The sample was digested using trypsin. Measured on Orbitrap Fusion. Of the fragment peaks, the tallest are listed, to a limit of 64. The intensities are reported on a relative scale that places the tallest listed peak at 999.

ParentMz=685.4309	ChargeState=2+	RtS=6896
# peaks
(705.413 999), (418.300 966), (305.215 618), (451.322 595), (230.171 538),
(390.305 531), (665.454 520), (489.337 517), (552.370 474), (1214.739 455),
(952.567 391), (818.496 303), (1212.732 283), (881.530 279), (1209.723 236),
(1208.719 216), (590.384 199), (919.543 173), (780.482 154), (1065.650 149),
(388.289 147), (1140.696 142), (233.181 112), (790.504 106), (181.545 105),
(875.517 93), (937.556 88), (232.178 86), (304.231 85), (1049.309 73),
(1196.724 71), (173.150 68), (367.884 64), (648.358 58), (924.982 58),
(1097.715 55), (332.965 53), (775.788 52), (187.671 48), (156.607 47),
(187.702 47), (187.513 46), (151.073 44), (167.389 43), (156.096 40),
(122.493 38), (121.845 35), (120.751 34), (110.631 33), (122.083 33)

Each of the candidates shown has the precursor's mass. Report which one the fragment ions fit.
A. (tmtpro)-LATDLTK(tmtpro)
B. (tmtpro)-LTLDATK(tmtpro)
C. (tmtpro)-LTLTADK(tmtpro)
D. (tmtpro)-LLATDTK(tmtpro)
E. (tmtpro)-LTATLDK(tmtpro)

Candidate A.

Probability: 0.99
Fragment assignments:
| m/z | ion |
|---|---|
| 305.215 | whole tag |
| 390.305 | a_1 |
| 418.300 | b_1 |
| 451.322 | y_1 |
| 489.337 | b_2 |
| 552.370 | y_2 |
| 590.384 | b_3 |
| 665.454 | y_3 |
| 705.413 | b_4 |
| 780.482 | y_4 |
| 790.504 | a_5 |
| 818.496 | b_5 |
| 881.530 | y_5 |
| 919.543 | b_6 |
| 952.567 | y_6 |